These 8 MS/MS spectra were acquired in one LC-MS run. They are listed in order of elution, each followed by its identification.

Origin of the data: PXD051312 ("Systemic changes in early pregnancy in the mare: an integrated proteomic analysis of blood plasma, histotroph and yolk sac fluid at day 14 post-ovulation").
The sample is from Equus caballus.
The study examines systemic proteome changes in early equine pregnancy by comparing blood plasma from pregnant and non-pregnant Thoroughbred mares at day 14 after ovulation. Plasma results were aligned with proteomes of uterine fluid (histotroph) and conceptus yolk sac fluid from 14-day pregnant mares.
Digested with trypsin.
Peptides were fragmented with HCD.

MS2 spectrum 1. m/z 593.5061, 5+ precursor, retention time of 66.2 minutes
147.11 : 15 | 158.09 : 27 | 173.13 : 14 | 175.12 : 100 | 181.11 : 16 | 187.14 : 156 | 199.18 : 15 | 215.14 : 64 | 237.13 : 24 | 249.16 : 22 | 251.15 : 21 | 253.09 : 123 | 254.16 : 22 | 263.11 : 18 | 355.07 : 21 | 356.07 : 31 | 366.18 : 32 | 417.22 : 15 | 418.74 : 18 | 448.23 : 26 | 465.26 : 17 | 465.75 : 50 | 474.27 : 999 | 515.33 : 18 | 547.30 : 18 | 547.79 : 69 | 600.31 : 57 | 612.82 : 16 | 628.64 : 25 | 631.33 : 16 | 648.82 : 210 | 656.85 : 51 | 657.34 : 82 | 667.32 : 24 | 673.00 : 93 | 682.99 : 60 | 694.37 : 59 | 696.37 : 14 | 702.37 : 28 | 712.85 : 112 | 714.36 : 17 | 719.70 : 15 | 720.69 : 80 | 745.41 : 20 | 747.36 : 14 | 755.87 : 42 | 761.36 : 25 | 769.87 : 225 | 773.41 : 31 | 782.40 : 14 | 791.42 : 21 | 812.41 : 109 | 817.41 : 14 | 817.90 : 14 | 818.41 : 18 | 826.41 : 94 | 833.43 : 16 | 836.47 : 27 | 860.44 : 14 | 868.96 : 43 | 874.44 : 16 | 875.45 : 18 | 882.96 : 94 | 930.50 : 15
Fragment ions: y(1) +R = 175.12; y(4) +MAA = 448.23; y(5) +V = 547.30; y(6) +F = 694.37; y(8)++ +PR = 474.27; y(10)++ +HD = 600.31; y(11)++ +L = 656.85; b(11)++ = 547.79; b(13)++ +SD = 648.82; b(14)++ +Q = 712.85; b(15)++ +N = 769.87; b(16)++ +L = 826.41; b(17)++ +L = 882.96; b(19)+++ +HD = 673.00; y(1)-NH3 = 158.09; y(7)-NH3++ = 417.22; y(8)-NH3 = 930.50; y(8)-NH3++ = 465.75; b(15)-NH3++ = 761.36; b(16)-NH3++ = 817.90; b(17)-NH3++ = 874.44; internal LH = 251.15; internal HD = 253.09; internal PR = 254.16; internal LHD = 366.18; internal PRFVMA = 702.37; b(16)-NH3++ 13C = 818.41
Sequence: SGGPRPALRSDSDQNLLHDPRFVMAAR
Reliability: 0.90
Competing matches: nothing close
Formula: C125H203N43O39S | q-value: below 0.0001 | Protein's organism: Equus caballus

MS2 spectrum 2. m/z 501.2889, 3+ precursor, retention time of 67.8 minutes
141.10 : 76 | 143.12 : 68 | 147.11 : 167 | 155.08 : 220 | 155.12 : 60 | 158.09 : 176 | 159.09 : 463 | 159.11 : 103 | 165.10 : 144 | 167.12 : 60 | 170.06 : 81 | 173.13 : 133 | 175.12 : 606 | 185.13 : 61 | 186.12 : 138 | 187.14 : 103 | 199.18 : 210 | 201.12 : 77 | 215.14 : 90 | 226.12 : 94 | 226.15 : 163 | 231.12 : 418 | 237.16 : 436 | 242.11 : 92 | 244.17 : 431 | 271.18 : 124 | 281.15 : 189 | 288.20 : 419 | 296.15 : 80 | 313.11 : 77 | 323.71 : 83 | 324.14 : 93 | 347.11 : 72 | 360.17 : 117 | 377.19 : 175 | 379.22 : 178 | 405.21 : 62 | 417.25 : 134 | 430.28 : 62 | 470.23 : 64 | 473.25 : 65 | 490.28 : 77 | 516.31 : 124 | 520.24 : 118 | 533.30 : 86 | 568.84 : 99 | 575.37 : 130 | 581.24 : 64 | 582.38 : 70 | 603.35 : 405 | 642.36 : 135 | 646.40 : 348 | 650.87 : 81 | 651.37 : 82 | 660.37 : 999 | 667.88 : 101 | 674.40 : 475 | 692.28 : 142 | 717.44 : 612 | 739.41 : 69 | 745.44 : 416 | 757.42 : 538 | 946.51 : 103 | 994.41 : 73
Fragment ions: y(1) +R = 175.12; y(2) +L = 288.20; y(3) +E = 417.25; y(4) +V = 516.31; y(6) +GS = 660.37; y(7) +P = 757.42; y(7)++ = 379.22; b(3) +YGR = 377.19; b(4) +L = 490.28; b(6) +LA = 674.40; b(7) +A = 745.44; y(1)-NH3 = 158.09; y(2)-NH3 = 271.18; y(6)-H2O = 642.36; y(7)-H2O = 739.41; b(3)-NH3 = 360.17; b(4)-NH3 = 473.25; a(6) = 646.40; a(7) = 717.44; internal PG = 155.08; internal LA = 185.13; internal APG = 226.12; internal PGS = 242.11; internal PGSVE = 470.23
Sequence: YGRLLAAPGSVELR
Reliability: 0.99
Competing matches: nothing close
Formula: C67H112N20O19 | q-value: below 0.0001 | Protein's organism: Equus caballus

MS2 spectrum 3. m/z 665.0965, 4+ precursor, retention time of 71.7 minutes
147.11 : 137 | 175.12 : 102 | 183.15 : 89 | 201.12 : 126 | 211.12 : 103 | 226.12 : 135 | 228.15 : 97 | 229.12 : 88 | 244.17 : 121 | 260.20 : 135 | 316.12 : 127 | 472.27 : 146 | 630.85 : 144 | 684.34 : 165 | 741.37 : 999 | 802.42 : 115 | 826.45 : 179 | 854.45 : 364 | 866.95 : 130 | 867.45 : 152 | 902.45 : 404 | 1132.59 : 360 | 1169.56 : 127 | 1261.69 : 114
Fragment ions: y(1) +K = 147.11; y(2) +L = 260.20; y(10) = 1132.59; y(11)++ +K = 630.85; y(14)++ +DID = 802.42; y(16)++ +AE = 902.45; b(2) +AR = 228.15; b(4) +PF = 472.27; b(6) +PD = 684.34; b(7) +G = 741.37; b(8) +L = 854.45; b(11) +AED = 1169.56; b(2)-NH3 = 211.12; a(8) = 826.45; internal DI-CO = 201.12; internal DI = 229.12
Sequence: ARPFPDGLAEDIDKGEVSSRQELK
Reliability: 0.99
Competing matches: nothing close
Formula: C114H185N33O40 | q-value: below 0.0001 | Protein's organism: Equus caballus

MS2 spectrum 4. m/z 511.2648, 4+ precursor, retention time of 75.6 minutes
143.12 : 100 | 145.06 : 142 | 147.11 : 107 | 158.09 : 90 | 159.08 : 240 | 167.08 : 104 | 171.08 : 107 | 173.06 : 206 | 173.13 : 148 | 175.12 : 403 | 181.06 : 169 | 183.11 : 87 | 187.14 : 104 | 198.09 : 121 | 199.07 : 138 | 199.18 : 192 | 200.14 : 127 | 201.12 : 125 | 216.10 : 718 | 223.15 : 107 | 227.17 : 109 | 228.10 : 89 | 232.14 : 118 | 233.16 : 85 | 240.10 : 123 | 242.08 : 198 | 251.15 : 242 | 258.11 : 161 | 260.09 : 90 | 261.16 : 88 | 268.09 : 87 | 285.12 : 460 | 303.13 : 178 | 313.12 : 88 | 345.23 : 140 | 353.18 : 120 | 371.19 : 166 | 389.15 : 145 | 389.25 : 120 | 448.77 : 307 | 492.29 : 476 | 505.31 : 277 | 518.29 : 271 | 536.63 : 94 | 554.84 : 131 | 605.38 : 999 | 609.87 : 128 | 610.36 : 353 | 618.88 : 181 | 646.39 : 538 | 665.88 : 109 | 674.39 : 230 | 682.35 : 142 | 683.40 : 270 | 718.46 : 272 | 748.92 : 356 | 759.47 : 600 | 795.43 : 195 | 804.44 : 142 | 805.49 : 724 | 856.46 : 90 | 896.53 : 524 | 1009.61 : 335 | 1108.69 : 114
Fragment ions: y(1) +R = 175.12; y(3) +LT = 389.25; y(4) +E = 518.29; y(5) +K = 646.39; y(6) +L = 759.47; y(7) +H = 896.53; y(7)++ = 448.77; y(8) +L = 1009.61; y(8)++ = 505.31; y(9) +V = 1108.69; y(9)++ = 554.84; y(10)++ +Q = 618.88; y(11)++ +E = 683.40; y(12)++ +M = 748.92; y(14)++ +SQ = 856.46; b(2) +GD = 173.06; b(3) +S = 260.09; y(1)-NH3 = 158.09; y(10)-H2O++ = 609.87; y(10)-NH3++ = 610.36; y(11)-H2O++ = 674.39; y(13)-NH3++ = 804.44; b(3)-H2O = 242.08; b(4)-H2O = 313.12; a(2) = 145.06; internal SA = 159.08; internal LH-CO = 223.15; internal EQ-H2O = 240.10; internal LH = 251.15; internal EQ = 258.11; internal QME = 389.15
Sequence: GDSASQMEQVLHLKELTR
Reliability: 0.99
Competing matches: nothing close
Formula: C85H144N26O30S | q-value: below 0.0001 | Protein's organism: Equus caballus
Another precursor seems to contribute: TNSILFLGR (2+), giving b(2) = 216.10; y(2) = 232.14; b(3) = 303.13; y(3) = 345.23; y(4) = 492.29; y(5) = 605.38; y(6) = 718.46; y(7) = 805.49

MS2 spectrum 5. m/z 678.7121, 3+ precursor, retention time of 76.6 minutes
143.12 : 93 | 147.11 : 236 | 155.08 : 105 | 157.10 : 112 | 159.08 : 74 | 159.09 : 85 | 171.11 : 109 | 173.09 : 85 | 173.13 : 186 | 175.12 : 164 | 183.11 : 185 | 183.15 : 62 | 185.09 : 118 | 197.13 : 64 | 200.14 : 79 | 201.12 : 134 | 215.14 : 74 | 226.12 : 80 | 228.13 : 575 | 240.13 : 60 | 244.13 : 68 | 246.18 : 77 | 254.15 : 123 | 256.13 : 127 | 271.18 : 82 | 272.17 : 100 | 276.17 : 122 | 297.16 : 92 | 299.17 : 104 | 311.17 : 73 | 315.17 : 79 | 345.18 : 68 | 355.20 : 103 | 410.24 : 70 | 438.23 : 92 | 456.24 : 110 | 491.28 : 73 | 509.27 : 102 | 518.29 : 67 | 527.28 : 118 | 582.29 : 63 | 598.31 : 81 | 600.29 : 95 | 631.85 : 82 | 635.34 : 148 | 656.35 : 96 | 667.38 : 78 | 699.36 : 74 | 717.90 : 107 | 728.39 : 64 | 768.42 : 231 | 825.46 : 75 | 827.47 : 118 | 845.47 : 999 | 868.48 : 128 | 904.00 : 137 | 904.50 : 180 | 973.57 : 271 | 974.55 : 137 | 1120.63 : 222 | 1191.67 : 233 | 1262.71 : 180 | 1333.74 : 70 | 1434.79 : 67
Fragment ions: y(1) +K = 147.11; y(2) +V = 246.18; y(7) = 635.34; y(9) +PL = 845.47; y(10) +K = 973.57; y(11) +F = 1120.63; y(12) +A = 1191.67; y(13) +A = 1262.71; y(13)++ = 631.85; y(14) +A = 1333.74; y(14)++ = 667.38; y(15) +T = 1434.79; y(15)++ = 717.90; y(16)++ +T = 768.42; y(18)++ +SL = 868.48; y(19)++ +A = 904.00; b(3) +AGV = 228.13; b(4) +A = 299.17; y(9)-H2O = 827.47; a(3) = 200.14; a(4) = 271.18; internal VA-CO = 143.12; internal TA-H2O = 155.08; internal GV = 157.10; internal AS = 159.08; internal VA = 171.11; internal TA = 173.09; internal SL-CO = 173.13; internal SL-H2O = 183.11; internal LT-H2O = 197.13; internal SL = 201.12; internal LT = 215.14; internal TAA-H2O = 226.12; internal TAA = 244.13; internal FK = 276.17; internal GVAS = 315.17; internal TTAA = 345.18; internal PLGS = 355.20; y(19)++ 13C = 904.50
Sequence: AGVASLTTAAAFKPLGSSSAVK
Reliability: 0.99
Competing matches: nothing close
Formula: C90H152N24O29 | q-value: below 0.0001 | Protein's organism: Equus caballus

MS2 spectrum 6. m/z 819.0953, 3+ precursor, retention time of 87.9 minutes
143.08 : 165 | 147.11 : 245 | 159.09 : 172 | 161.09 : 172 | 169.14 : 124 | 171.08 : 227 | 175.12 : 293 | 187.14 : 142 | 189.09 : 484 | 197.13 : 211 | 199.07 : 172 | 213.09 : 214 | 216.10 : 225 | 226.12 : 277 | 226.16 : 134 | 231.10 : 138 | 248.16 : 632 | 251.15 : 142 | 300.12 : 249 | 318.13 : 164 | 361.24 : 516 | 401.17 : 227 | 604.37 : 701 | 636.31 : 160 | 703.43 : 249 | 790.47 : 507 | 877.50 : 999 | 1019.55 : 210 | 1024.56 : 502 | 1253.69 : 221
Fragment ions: y(1) +K = 147.11; y(2) +T = 248.16; y(3) +I = 361.24; y(6) +GSV = 604.37; y(7) +V = 703.43; y(8) +S = 790.47; y(9) +S = 877.50; y(10) +F = 1024.56; y(13) +SAA = 1253.69; b(2) +TS = 189.09; b(3) +E = 318.13; b(2)-H2O = 171.08; b(3)-H2O = 300.12; b(4)-H2O = 401.17; b(13)-H2O++ = 636.31; a(2) = 161.09; internal AA = 143.08; internal ET-H2O = 213.09; internal SQ = 216.10; internal ET = 231.10
Sequence: TSETLSQAGQKASAAFSSVGSVITK
Reliability: 0.90
Competing matches: nothing close
Formula: C104H175N29O39 | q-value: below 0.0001

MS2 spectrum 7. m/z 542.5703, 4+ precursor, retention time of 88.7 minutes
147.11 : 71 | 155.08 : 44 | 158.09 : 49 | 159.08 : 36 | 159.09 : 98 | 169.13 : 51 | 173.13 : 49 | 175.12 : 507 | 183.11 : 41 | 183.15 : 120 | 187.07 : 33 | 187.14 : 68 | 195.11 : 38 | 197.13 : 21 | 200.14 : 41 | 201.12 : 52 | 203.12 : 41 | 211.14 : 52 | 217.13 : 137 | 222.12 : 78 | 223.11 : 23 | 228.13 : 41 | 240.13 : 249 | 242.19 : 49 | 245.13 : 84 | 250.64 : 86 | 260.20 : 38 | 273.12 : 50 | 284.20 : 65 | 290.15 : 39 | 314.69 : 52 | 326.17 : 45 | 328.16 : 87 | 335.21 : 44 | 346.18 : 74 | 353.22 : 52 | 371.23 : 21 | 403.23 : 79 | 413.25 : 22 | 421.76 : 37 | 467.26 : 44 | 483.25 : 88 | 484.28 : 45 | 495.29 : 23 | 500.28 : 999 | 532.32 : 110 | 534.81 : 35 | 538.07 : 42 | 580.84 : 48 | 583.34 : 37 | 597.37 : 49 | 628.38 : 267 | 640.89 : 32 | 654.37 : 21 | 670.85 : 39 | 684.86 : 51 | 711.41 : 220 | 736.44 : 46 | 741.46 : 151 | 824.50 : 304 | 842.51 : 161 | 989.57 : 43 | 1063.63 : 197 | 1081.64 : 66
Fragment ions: y(1) +R = 175.12; y(2) +D = 290.15; y(3) +L = 403.23; y(4) +P = 500.28; y(4)++ = 250.64; y(5) +K = 628.38; y(5)++ = 314.69; y(6) +I = 741.46; y(7) +T = 842.51; y(7)++ = 421.76; y(8) +F = 989.57; y(8)++ = 495.29; b(3) +EKI = 371.23; b(9) = 1081.64; y(1)-NH3 = 158.09; y(2)-NH3 = 273.12; y(4)-NH3 = 483.25; y(7)-H2O = 824.50; y(9)-H2O++ = 534.81; b(2)-H2O = 240.13; b(3)-H2O = 353.22; b(4)-H2O = 467.26; b(6)-H2O = 736.44; b(9)-H2O = 1063.63; b(9)-H2O++ = 532.32; b(10)-H2O++ = 580.84; b(11)-H2O++ = 654.37; parent-H2O++++ = 538.07; internal PL-CO = 183.15; internal IN-CO = 200.14; internal PL = 211.14; internal PF-CO = 217.13; internal IN = 228.13; internal KI = 242.19; internal PF = 245.13; internal LDP = 326.17; internal PFT-H2O = 328.16; internal PFT = 346.18
Sequence: EKINIRVLDPFTIKPLDR
Reliability: 0.99
Competing matches: nothing close
Formula: C99H167N27O27 | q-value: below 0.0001

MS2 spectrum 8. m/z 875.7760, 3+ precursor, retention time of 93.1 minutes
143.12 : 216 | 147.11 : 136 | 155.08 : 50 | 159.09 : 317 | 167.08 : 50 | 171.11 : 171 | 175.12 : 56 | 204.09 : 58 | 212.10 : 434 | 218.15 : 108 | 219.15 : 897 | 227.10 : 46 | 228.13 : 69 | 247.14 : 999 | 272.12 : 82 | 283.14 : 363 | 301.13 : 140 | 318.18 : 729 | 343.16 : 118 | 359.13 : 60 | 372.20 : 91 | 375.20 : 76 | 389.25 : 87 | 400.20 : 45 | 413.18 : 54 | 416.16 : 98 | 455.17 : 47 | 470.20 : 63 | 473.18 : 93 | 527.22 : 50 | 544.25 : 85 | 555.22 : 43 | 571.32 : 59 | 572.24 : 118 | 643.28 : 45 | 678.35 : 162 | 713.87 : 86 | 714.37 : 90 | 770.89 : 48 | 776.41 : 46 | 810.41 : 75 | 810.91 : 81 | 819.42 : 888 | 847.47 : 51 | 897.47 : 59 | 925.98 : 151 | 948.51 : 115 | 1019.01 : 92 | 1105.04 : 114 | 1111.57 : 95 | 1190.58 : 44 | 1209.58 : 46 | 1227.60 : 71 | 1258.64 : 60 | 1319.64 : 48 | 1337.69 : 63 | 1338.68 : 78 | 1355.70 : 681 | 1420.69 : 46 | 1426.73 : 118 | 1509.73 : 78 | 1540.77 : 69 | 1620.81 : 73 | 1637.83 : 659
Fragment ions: y(1) +K = 147.11; y(2) +A = 218.15; y(8) = 847.47; y(9) +T = 948.51; y(10) +Y = 1111.57; y(11) +F = 1258.64; y(12) +P = 1355.70; y(12)++ = 678.35; y(13) +A = 1426.73; y(13)++ = 713.87; y(14) +N = 1540.77; y(14)++ = 770.89; y(15) +P = 1637.83; y(15)++ = 819.42; y(17)++ +GV = 897.47; y(18)++ +G = 925.98; y(19)++ +W = 1019.01; y(21)++ +GD = 1105.04; b(2) +FV = 247.14; b(3) +A = 318.18; y(12)-H2O = 1337.69; y(12)-NH3 = 1338.68; y(15)-NH3 = 1620.81; y(15)-H2O++ = 810.41; y(15)-NH3++ = 810.91; a(2) = 219.15; internal VA-CO = 143.12; internal VA = 171.11; internal PN = 212.10; internal AVG = 228.13; internal VGD = 272.12; internal PNA = 283.14; internal WGG = 301.13; internal AVGD = 343.16; internal GDW = 359.13; internal WGGV = 400.20; internal GDWG = 416.16; imm. W = 159.09; y(13)++ 13C = 714.37
Sequence: FVAVGDWGGVPNAPFYTARETATAK
Reliability: 0.99
Competing matches: nothing close
Formula: C121H177N31O35 | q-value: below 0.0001 | Protein's organism: Equus caballus